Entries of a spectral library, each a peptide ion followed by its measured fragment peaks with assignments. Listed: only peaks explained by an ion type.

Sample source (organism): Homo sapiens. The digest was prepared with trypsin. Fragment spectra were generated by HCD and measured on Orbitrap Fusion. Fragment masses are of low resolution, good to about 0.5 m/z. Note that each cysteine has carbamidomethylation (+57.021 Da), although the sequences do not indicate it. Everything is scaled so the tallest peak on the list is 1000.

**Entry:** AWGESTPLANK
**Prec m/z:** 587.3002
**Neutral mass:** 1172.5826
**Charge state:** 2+
          MZ         Int.   annotation
--------------------------------------
      129.04           92       y1-H2O
      130.07           95       y1-NH3
      159.00          100       imm. W
      230.13          480           a2
      258.18          480           b2
      261.18           69           y2
      315.17           62           b3
      332.15           99           y3
      444.25           40           b4
      445.30           38           y4
      542.34          339           y5
      643.52           90           y6
      644.60           37       y6 13C
      730.47          313           y7
      731.49           78       y7 13C
      859.52          142           y8
      860.60           57       y8 13C
      898.47           43       y9-H2O
      916.55         1000           y9
      917.55          485       y9 13C
Confidence in the match: almost certain